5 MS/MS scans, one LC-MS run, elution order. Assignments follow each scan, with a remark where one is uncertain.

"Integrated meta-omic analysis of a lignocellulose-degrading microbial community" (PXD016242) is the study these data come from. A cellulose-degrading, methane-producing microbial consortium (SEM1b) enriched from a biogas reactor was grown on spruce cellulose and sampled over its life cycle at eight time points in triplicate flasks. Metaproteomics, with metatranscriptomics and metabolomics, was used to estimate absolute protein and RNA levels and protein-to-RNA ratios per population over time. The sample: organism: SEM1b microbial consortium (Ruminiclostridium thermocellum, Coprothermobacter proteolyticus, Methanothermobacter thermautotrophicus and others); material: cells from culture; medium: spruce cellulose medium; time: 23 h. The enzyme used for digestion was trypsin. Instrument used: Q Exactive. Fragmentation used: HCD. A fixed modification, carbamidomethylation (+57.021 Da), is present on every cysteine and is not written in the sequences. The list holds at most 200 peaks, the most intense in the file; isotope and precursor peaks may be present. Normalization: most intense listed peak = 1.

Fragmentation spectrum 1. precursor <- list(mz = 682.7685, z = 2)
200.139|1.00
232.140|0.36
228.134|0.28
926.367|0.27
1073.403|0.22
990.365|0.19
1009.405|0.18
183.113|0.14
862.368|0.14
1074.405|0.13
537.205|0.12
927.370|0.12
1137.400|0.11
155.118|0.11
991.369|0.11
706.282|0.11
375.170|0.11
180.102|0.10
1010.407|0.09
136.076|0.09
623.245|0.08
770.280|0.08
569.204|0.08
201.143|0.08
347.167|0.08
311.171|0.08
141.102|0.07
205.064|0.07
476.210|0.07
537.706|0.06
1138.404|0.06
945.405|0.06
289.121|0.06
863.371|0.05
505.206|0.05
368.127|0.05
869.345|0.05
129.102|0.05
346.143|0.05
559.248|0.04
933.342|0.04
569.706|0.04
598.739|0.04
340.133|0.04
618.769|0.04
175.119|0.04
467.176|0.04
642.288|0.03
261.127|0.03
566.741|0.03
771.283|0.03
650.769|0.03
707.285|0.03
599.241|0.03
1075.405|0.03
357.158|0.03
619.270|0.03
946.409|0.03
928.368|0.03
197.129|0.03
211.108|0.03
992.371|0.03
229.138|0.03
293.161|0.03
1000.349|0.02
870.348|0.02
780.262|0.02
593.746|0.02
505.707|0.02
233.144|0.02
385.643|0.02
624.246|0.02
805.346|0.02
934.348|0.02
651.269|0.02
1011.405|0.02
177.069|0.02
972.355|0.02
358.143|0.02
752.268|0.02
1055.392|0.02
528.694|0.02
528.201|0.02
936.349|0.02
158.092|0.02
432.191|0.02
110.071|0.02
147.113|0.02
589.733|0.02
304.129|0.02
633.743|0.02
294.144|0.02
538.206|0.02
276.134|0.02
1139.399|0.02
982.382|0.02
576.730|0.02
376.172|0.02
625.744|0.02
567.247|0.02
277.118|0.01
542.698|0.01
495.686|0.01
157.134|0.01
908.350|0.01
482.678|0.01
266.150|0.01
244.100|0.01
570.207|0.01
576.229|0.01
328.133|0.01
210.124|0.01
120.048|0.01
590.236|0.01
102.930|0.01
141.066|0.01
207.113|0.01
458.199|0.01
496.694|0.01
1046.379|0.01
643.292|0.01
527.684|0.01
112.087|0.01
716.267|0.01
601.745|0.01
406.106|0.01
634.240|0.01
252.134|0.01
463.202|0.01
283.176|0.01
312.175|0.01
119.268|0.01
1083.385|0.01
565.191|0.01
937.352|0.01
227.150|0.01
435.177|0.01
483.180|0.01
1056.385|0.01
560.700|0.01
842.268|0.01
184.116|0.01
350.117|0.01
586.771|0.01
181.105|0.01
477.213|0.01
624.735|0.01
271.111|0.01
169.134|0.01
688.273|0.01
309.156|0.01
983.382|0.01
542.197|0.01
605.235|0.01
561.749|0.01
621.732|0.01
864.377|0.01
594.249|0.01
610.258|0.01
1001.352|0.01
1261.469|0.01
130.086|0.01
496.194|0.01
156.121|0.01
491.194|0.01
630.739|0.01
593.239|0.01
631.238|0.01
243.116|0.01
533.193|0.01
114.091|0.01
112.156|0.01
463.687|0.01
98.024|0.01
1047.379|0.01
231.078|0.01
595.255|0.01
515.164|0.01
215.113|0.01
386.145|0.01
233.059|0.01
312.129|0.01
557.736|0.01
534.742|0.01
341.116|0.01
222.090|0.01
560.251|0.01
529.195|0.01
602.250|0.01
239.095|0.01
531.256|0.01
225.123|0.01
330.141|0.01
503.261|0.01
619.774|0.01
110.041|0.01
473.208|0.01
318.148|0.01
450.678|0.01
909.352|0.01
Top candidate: NIM[+15.9949]GYM[+31.9898]MEDGR (confidence 0.65); alternatively NIM[+15.9949]GYMM[+31.9898]EDGR (confidence 0.20)
The doubt is over which residue is modified.
Fragment annotation (first sequence): {"175.119": "y1 +R", "232.140": "y2 +G", "347.167": "y3 +D", "476.210": "y4 +E", "304.129": "y5^2+ +M", "770.280": "y6 +M[+31.9898]", "385.643": "y6^2+", "933.342": "y7 +Y", "467.176": "y7^2+", "990.365": "y8 +G", "495.686": "y8^2+", "1137.400": "y9 +M[+15.9949]", "569.204": "y9^2+", "625.744": "y10^2+ +I", "228.134": "b2 +NI", "375.170": "b3 +M[+15.9949]", "432.191": "b4 +G", "158.092": "y1-NH3", "215.113": "y2-NH3", "330.141": "y3-NH3", "458.199": "y4-H2O", "752.268": "y6-H2O", "972.355": "y8-H2O", "1073.403": "y9-CH4SO", "537.205": "y9-CH4SO^2+", "593.746": "y10-CH4SO^2+", "210.124": "b2-H2O", "211.108": "b2-NH3", "311.171": "b3-CH4SO", "357.158": "b3-H2O", "358.143": "b3-NH3", "531.256": "b5-CH4SO", "1000.349": "b8-H2O", "200.139": "a2", "650.769": "parent-CH4SO^2+", "177.069": "int M[+15.9949]G-CO", "205.064": "int M[+15.9949]G", "261.127": "int IM[+15.9949]", "318.148": "int IM[+15.9949]G", "368.127": "int M[+15.9949]GY", "515.164": "int GYM[+31.9898]M", "112.087": "imm. R-NH3", "136.076": "imm. Y", "201.143": "a2 iso1", "229.138": "b2 iso1", "233.144": "y2 iso1", "312.175": "b3-CH4SO iso1", "376.172": "b3 iso1", "386.145": "y6^2+ iso1", "477.213": "y4 iso1", "537.706": "y9-CH4SO^2+ iso1", "538.206": "y9-CH4SO^2+ iso2", "569.706": "y9^2+ iso1", "570.207": "y9^2+ iso2", "594.249": "y10-CH4SO^2+ iso1", "651.269": "parent-CH4SO^2+ iso1", "771.283": "y6 iso1", "934.348": "y7 iso1", "991.369": "y8 iso1", "992.371": "y8 iso2", "1001.352": "b8-H2O iso1", "1074.405": "y9-CH4SO iso1", "1075.405": "y9-CH4SO iso2", "1138.404": "y9 iso1", "1139.399": "y9 iso2"}

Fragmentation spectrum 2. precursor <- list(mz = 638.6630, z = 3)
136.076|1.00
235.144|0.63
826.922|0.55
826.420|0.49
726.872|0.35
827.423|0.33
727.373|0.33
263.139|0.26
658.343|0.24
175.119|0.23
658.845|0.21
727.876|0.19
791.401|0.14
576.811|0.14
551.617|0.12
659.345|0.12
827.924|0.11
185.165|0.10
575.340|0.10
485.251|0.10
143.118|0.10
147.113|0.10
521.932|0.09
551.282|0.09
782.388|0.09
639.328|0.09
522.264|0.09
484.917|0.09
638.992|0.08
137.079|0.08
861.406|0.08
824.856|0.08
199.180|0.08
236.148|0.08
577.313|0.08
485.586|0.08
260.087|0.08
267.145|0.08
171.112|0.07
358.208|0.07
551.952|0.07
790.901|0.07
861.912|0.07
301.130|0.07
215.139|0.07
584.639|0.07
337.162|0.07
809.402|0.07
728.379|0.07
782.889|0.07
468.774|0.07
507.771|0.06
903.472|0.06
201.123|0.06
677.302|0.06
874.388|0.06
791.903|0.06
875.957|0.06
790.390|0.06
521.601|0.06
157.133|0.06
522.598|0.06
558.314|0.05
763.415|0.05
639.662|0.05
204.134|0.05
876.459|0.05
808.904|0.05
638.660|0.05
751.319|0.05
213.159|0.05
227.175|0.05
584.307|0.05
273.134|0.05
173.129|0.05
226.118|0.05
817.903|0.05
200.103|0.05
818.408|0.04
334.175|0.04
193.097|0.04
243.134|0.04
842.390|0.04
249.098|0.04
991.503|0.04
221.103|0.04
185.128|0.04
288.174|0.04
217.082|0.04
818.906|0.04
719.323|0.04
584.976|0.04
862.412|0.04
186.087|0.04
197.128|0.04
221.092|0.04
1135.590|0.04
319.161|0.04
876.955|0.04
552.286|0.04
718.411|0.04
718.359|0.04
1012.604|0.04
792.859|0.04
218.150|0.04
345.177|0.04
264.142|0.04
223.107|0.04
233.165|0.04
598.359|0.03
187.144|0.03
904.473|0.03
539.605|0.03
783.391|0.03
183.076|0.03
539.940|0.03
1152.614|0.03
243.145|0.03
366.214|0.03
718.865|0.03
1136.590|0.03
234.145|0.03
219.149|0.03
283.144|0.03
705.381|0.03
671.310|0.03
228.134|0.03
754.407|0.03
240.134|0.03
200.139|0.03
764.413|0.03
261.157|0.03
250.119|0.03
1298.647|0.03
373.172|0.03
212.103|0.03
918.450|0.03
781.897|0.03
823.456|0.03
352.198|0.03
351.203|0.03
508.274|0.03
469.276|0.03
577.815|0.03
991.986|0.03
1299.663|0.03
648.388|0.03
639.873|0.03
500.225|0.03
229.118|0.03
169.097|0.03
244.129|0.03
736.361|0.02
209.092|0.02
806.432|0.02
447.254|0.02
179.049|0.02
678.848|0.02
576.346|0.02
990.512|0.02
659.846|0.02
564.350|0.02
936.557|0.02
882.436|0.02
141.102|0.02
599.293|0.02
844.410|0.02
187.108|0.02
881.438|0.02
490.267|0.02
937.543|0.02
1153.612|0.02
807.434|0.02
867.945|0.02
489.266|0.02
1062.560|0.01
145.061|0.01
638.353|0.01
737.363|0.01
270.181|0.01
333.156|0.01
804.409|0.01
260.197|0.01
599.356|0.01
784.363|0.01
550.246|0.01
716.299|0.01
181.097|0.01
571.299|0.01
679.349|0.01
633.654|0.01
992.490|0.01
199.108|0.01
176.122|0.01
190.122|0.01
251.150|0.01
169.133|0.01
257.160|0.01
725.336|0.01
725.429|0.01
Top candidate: unknown

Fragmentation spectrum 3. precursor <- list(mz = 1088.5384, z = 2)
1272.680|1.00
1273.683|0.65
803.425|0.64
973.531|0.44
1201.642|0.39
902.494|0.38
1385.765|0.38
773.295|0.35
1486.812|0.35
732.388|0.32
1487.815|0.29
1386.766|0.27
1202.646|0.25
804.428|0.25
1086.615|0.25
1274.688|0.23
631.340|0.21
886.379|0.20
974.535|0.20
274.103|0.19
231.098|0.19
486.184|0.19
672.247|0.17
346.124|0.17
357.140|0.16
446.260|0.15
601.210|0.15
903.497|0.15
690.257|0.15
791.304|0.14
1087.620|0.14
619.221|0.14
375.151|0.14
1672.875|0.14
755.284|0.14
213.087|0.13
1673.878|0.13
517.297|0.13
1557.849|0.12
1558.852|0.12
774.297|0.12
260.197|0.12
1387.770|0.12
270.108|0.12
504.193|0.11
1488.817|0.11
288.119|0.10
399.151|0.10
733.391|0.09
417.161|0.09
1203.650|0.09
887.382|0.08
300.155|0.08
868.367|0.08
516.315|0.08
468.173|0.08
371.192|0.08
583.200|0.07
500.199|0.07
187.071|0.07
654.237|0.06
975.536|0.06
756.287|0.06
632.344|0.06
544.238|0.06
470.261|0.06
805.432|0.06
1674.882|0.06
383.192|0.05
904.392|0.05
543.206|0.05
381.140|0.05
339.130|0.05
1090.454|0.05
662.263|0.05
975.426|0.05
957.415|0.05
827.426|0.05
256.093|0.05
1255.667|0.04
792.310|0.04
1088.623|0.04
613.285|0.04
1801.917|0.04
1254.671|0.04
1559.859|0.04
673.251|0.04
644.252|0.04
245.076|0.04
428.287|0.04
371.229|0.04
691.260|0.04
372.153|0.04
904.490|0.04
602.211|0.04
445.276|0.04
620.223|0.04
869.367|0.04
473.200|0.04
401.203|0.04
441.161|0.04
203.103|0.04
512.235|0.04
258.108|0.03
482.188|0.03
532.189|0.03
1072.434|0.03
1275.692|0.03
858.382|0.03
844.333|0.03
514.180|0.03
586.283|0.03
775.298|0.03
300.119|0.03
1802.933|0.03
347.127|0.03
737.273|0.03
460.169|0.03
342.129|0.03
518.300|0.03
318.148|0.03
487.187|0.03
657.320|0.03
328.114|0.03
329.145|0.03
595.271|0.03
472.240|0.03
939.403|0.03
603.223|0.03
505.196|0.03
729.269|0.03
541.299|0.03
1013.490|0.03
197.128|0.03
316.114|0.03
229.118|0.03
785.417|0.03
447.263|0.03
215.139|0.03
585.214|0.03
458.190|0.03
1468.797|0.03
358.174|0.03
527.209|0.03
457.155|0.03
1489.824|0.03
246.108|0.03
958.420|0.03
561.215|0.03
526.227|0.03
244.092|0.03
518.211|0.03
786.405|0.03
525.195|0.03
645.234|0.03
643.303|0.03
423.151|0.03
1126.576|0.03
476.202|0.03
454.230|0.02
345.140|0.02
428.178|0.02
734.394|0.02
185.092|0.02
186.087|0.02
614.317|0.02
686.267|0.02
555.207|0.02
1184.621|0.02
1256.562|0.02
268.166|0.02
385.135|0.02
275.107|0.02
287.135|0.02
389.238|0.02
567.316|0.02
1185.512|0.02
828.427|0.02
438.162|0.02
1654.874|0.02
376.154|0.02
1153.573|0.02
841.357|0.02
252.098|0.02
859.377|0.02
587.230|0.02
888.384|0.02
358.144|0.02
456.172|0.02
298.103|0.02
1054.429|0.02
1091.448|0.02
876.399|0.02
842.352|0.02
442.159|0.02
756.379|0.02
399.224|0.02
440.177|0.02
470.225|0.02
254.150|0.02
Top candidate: SGETEDATIADIAVATNAGQ[+0.9840]IK (confidence 0.90); alternatively SGETEDATIADIAVATN[+0.9840]AGQIK (confidence 0.10)
The doubt is over which residue is modified.
Fragment annotation (first sequence): {"260.197": "y2 +IK", "389.238": "y3 +Q[+0.9840]", "446.260": "y4 +G", "517.297": "y5 +A", "631.340": "y6 +N", "732.388": "y7 +T", "803.425": "y8 +A", "902.494": "y9 +V", "973.531": "y10 +A", "1086.615": "y11 +I", "1201.642": "y12 +D", "1272.680": "y13 +A", "1385.765": "y14 +I", "1486.812": "y15 +T", "1557.849": "y16 +A", "1672.875": "y17 +D", "1801.917": "y18 +E", "274.103": "b3 +SGE", "375.151": "b4 +T", "504.193": "b5 +E", "619.221": "b6 +D", "690.257": "b7 +A", "791.304": "b8 +T", "904.392": "b9 +I", "975.426": "b10 +A", "1090.454": "b11 +D", "371.229": "y3-H2O", "614.317": "y6-NH3", "785.417": "y8-H2O", "786.405": "y8-NH3", "1184.621": "y12-NH3", "1254.671": "y13-H2O", "1468.797": "y15-H2O", "1654.874": "y17-H2O", "256.093": "b3-H2O", "357.140": "b4-H2O", "486.184": "b5-H2O", "601.210": "b6-H2O", "672.247": "b7-H2O", "773.295": "b8-H2O", "886.379": "b9-H2O", "957.415": "b10-H2O", "1072.434": "b11-H2O", "1256.562": "b13-H2O", "246.108": "a3", "476.202": "a5", "662.263": "a7", "876.399": "a9", "186.087": "int NA", "187.071": "int GE", "197.128": "int TI-H2O", "203.103": "int ET-CO", "213.087": "int ET-H2O", "215.139": "int TI", "229.118": "int DI", "231.098": "int ET", "245.076": "int ED", "258.108": "int AGQ[+0.9840]", "270.108": "int GET-H2O", "287.135": "int ATN", "288.119": "int GET", "298.103": "int EDA-H2O", "300.155": "int IAD", "316.114": "int EDA", "328.114": "int TED-H2O", "346.124": "int TED", "358.174": "int ATNA", "371.192": "int ADIA", "372.153": "int NAGQ[+0.9840]", "399.224": "int DIAV", "401.203": "int DATI", "417.161": "int GETE", "275.107": "b3 iso1", "347.127": "int TED iso1", "358.144": "b4-H2O iso1", "376.154": "b4 iso1", "447.263": "y4 iso1", "487.187": "b5-H2O iso1", "505.196": "b5 iso1", "518.300": "y5 iso1", "602.211": "b6-H2O iso1", "620.223": "b6 iso1", "632.344": "y6 iso1", "673.251": "b7-H2O iso1", "691.260": "b7 iso1", "733.391": "y7 iso1", "734.394": "y7 iso2", "774.297": "b8-H2O iso1", "775.298": "b8-H2O iso2", "792.310": "b8 iso1", "804.428": "y8 iso1", "805.432": "y8 iso2", "887.382": "b9-H2O iso1", "888.384": "b9-H2O iso2", "903.497": "y9 iso1", "958.420": "b10-H2O iso1", "974.535": "y10 iso1", "975.536": "y10 iso2", "1087.620": "y11 iso1", "1088.623": "y11 iso2", "1202.646": "y12 iso1", "1203.650": "y12 iso2", "1255.667": "y13-H2O iso1", "1273.683": "y13 iso1", "1274.688": "y13 iso2", "1275.692": "y13 iso3", "1386.766": "y14 iso1", "1387.770": "y14 iso2", "1487.815": "y15 iso1", "1488.817": "y15 iso2", "1489.824": "y15 iso3", "1558.852": "y16 iso1", "1559.859": "y16 iso2", "1673.878": "y17 iso1", "1674.882": "y17 iso2", "1802.933": "y18 iso1"}

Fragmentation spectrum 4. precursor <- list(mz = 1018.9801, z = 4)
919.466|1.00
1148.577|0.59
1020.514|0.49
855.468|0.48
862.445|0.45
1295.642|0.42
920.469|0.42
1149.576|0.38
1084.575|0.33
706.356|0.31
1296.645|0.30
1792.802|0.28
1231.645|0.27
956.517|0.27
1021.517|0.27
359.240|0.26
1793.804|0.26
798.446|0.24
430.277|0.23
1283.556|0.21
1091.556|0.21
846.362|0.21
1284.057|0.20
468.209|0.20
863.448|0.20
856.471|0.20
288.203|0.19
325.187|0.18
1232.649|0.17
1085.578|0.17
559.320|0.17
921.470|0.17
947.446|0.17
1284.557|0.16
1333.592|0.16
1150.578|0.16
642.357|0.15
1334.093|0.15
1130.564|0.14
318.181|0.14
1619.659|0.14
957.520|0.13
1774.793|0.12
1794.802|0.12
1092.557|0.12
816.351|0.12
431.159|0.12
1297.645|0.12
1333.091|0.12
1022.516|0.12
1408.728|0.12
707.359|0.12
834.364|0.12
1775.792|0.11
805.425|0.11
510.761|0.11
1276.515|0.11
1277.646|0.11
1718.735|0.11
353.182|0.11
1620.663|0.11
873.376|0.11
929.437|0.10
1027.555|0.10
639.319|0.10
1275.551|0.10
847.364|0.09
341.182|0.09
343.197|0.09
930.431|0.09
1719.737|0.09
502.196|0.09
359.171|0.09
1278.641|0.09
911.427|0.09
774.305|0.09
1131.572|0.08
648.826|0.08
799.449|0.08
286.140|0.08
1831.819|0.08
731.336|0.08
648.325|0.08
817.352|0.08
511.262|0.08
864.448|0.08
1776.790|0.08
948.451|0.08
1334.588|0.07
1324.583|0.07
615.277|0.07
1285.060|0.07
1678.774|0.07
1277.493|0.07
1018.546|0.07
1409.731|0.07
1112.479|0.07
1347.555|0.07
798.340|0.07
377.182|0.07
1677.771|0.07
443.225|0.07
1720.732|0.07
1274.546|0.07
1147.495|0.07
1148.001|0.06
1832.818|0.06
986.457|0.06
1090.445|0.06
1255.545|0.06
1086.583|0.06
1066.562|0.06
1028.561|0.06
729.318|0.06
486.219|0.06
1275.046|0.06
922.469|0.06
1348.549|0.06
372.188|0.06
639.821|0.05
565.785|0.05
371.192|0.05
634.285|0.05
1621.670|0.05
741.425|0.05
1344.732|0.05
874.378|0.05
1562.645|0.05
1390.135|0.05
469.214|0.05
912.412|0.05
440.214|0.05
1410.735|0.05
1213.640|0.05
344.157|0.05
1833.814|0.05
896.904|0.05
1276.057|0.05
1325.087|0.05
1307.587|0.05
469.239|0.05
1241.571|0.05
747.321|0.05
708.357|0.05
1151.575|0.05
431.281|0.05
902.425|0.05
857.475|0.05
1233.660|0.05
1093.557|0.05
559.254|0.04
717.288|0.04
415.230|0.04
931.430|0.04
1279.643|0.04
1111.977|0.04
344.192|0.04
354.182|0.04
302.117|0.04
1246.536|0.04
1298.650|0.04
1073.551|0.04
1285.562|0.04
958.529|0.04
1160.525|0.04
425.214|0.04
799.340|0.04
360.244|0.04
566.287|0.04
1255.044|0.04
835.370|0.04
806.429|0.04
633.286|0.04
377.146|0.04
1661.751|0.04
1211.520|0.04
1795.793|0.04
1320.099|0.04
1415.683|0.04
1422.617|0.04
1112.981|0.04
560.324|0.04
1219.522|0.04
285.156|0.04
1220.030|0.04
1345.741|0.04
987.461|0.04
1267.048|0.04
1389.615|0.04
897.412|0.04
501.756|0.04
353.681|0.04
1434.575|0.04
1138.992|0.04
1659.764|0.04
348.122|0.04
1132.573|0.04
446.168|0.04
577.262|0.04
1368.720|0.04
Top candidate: EAGIDFVNLPDEEFDDPMGEASGAGVIFGATGGVM[+15.9949]EAALR at M+2 (confidence 0.85); alternatively EAGIDFVN[+0.9840]LPDEEFDDPMGEASGAGVIFGATGGVM[+15.9949]EAALR at M+1 (confidence 0.05)
Either deamidation, or the instrument picked a heavier isotope.
Fragment annotation (first sequence): {"288.203": "y2 +LR", "359.240": "y3 +A", "430.277": "y4 +A", "559.320": "y5 +E", "706.356": "y6 +M[+15.9949]", "805.425": "y7 +V", "862.445": "y8 +G", "919.466": "y9 +G", "510.761": "y10^2+ +T", "1091.556": "y11 +A", "1148.577": "y12 +G", "1295.642": "y13 +F", "648.325": "y13^2+", "1408.728": "y14 +I", "371.192": "b4", "486.219": "b5 +D", "633.286": "b6 +F", "642.357": "y6-CH4SO", "741.425": "y7-CH4SO", "798.446": "y8-CH4SO", "855.468": "y9-CH4SO", "956.517": "y10-CH4SO", "501.756": "y10-H2O^2+", "1027.555": "y11-CH4SO", "1073.551": "y11-H2O", "1084.575": "y12-CH4SO", "1130.564": "y12-H2O", "565.785": "y12-H2O^2+", "1231.645": "y13-CH4SO", "639.319": "y13-H2O^2+", "1344.732": "y14-CH4SO", "1661.751": "y33-NH3^2+", "353.182": "b4-H2O", "468.209": "b5-H2O", "615.277": "b6-H2O", "343.197": "a4", "285.156": "int GAGV", "286.140": "int GID", "318.181": "int IFG", "325.187": "int NLP", "348.122": "int M[+15.9949]EA", "377.182": "int FGAT", "440.214": "int NLPD", "354.182": "b4-H2O iso1", "360.244": "y3 iso1", "431.281": "y4 iso1", "469.214": "b5-H2O iso1", "511.262": "y10^2+ iso1", "560.324": "y5 iso1", "566.287": "y12-H2O^2+ iso1", "634.285": "b6 iso1", "639.821": "y13-H2O^2+ iso1", "648.826": "y13^2+ iso1", "707.359": "y6 iso1", "708.357": "y6 iso2", "799.449": "y8-CH4SO iso1", "806.429": "y7 iso1", "856.471": "y9-CH4SO iso1", "857.475": "y9-CH4SO iso2", "863.448": "y8 iso1", "864.448": "y8 iso2", "920.469": "y9 iso1", "921.470": "y9 iso2", "922.469": "y9 iso3", "957.520": "y10-CH4SO iso1", "958.529": "y10-CH4SO iso2", "1028.561": "y11-CH4SO iso1", "1085.578": "y12-CH4SO iso1", "1086.583": "y12-CH4SO iso2", "1092.557": "y11 iso1", "1093.557": "y11 iso2", "1131.572": "y12-H2O iso1", "1132.573": "y12-H2O iso2", "1149.576": "y12 iso1", "1150.578": "y12 iso2", "1151.575": "y12 iso3", "1232.649": "y13-CH4SO iso1", "1233.660": "y13-CH4SO iso2", "1296.645": "y13 iso1", "1297.645": "y13 iso2", "1298.650": "y13 iso3", "1345.741": "y14-CH4SO iso1", "1409.731": "y14 iso1", "1410.735": "y14 iso2"}

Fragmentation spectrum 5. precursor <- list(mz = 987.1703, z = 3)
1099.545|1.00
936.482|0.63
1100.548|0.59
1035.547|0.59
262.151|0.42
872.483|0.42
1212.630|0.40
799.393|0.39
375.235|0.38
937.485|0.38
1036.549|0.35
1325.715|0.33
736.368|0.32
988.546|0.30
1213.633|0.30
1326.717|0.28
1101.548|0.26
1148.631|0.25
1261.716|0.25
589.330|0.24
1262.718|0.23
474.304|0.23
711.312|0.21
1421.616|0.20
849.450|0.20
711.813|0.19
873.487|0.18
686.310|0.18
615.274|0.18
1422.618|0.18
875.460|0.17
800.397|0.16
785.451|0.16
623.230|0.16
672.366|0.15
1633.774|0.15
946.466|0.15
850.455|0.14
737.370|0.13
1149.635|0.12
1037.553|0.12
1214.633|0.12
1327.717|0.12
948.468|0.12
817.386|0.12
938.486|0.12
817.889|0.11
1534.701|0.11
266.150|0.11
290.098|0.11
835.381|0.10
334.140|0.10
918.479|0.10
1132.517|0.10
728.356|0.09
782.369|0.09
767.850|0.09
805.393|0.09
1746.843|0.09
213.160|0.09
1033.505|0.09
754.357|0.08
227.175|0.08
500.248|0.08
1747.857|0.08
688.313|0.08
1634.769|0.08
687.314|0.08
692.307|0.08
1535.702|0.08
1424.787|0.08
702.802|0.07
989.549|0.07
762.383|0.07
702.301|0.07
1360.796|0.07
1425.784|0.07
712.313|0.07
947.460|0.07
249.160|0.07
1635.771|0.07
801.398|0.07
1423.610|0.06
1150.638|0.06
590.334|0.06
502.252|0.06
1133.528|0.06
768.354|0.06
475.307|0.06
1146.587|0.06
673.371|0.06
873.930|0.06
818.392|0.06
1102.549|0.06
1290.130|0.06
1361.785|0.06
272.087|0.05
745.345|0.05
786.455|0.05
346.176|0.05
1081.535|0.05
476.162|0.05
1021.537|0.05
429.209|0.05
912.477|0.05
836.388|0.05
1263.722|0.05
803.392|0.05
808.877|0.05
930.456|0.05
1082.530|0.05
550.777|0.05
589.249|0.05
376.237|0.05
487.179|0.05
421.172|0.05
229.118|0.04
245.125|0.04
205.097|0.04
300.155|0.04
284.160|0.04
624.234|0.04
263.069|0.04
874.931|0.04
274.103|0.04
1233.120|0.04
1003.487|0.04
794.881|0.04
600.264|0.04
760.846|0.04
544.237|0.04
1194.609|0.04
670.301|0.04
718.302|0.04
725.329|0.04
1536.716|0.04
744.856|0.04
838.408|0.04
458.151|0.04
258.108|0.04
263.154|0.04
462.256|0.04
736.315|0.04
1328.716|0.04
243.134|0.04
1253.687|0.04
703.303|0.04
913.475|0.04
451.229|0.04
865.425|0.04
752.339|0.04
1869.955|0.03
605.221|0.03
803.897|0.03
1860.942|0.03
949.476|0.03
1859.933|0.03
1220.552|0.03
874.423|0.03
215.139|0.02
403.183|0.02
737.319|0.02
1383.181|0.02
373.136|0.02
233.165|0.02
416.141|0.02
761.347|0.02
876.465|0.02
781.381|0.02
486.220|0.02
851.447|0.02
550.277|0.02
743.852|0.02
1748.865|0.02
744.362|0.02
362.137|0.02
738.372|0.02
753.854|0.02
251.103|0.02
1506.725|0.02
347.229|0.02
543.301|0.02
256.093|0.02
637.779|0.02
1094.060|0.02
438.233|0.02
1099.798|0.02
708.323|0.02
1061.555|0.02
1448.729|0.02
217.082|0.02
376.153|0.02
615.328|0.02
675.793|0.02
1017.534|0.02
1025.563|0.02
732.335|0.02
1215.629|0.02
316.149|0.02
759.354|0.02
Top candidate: AKNDADAIFGESSDLVLLYSLM[+15.9949]DVLSR at M+1 (confidence 0.99)
Fragment annotation: {"262.151": "y2 +SR", "375.235": "y3 +L", "474.304": "y4 +V", "589.330": "y5 +D", "736.368": "y6 +M[+15.9949]", "849.450": "y7 +L", "936.482": "y8 +S", "1099.545": "y9 +Y", "550.277": "y9^2+", "1212.630": "y10 +L", "1325.715": "y11 +L", "1424.787": "y12 +V", "429.209": "b4", "500.248": "b5 +A", "615.274": "b6 +D", "686.310": "b7 +A", "799.393": "b8 +I", "946.466": "b9 +F", "1003.487": "b10 +G", "1132.517": "b11 +E", "1421.616": "b14 +SSD", "711.312": "b14^2+", "1534.701": "b15 +L", "767.850": "b15^2+", "1633.774": "b16 +V", "817.386": "b16^2+", "1746.843": "b17 +L", "873.930": "b17^2+", "1859.933": "b18 +L", "245.125": "y2-NH3", "672.366": "y6-CH4SO", "785.451": "y7-CH4SO", "872.483": "y8-CH4SO", "918.479": "y8-H2O", "1035.547": "y9-CH4SO", "1081.535": "y9-H2O", "1148.631": "y10-CH4SO", "1194.609": "y10-H2O", "1261.716": "y11-CH4SO", "781.381": "b8-H2O", "782.369": "b8-NH3", "702.301": "b14-H2O^2+", "702.802": "b14-NH3^2+", "808.877": "b16-NH3^2+", "865.425": "b17-NH3^2+", "205.097": "int FG", "213.160": "int LV", "217.082": "int ES", "227.175": "int LL", "229.118": "int DL", "251.103": "int YS", "256.093": "int GES-H2O", "258.108": "int ADA", "263.069": "int M[+15.9949]D", "272.087": "int SSD-H2O", "274.103": "int GES", "290.098": "int SSD", "300.155": "int DAI", "316.149": "int SDL", "334.140": "int FGE", "362.137": "int M[+15.9949]DV", "373.136": "int DADA", "376.153": "int LM[+15.9949]D", "403.183": "int SSDL", "416.141": "int NDAD", "421.172": "int FGES", "263.154": "y2 iso1", "376.237": "y3 iso1", "475.307": "y4 iso1", "550.777": "y9^2+ iso1", "590.334": "y5 iso1", "673.371": "y6-CH4SO iso1", "687.314": "b7 iso1", "703.303": "b14-NH3^2+ iso1", "711.813": "b14^2+ iso1", "712.313": "b14^2+ iso2", "737.370": "y6 iso1", "738.372": "y6 iso2", "768.354": "b15^2+ iso1", "786.455": "y7-CH4SO iso1", "800.397": "b8 iso1", "801.398": "b8 iso2", "817.889": "b16^2+ iso1", "818.392": "b16^2+ iso2", "850.455": "y7 iso1", "873.487": "y8-CH4SO iso1", "937.485": "y8 iso1", "938.486": "y8 iso2", "1036.549": "y9-CH4SO iso1", "1037.553": "y9-CH4SO iso2", "1082.530": "y9-H2O iso1", "1100.548": "y9 iso1", "1101.548": "y9 iso2", "1102.549": "y9 iso3", "1133.528": "b11 iso1", "1149.635": "y10-CH4SO iso1", "1150.638": "y10-CH4SO iso2", "1213.633": "y10 iso1", "1214.633": "y10 iso2", "1215.629": "y10 iso3", "1262.718": "y11-CH4SO iso1", "1263.722": "y11-CH4SO iso2", "1326.717": "y11 iso1", "1327.717": "y11 iso2", "1328.716": "y11 iso3", "1422.618": "b14 iso1", "1423.610": "b14 iso2", "1425.784": "y12 iso1", "1535.702": "b15 iso1", "1536.716": "b15 iso2", "1634.769": "b16 iso1", "1635.771": "b16 iso2", "1747.857": "b17 iso1", "1748.865": "b17 iso2", "1860.942": "b18 iso1"}